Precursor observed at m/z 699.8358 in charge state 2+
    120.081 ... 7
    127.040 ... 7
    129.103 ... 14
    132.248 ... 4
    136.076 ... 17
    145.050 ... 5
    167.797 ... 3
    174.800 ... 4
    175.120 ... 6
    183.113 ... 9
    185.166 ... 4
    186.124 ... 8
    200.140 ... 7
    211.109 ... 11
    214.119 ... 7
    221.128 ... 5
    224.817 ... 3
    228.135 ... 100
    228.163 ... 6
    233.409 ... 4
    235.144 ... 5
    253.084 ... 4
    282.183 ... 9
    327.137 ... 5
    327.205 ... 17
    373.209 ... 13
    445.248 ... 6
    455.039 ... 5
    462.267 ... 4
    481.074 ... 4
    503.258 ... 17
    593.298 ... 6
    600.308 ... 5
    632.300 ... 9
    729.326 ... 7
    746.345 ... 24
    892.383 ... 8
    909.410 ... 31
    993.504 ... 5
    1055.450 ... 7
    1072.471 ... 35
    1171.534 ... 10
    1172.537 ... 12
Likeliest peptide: INVYYNEGNQGK
Posterior probability: 99%
Other contenders: none
Modifications: none
Mass error: -0.4 ppm
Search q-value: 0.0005
Precursor neutral mass: 1397.657 Da
Order taken from the database: I1-N2, G8-K12
Peak annotations: 129.103 = y1-H2O, 136.076 = Y immonium, 186.124 = y2-H2O, 200.140 = a2, 211.109 = b2-NH3, 214.119 = NV internal, 228.135 = b2, 327.137 = YY internal, 327.205 = b3, 503.258 = y5, 632.300 = y6, 729.326 = y7-NH3, 746.345 = y7, 892.383 = y8-NH3, 909.410 = y8, 1055.450 = y9-NH3, 1072.471 = y9, 1171.534 = y10, 1172.537 = y10 13C

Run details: The protease here was trypsin. Note that the instrument was Q Exactive HF.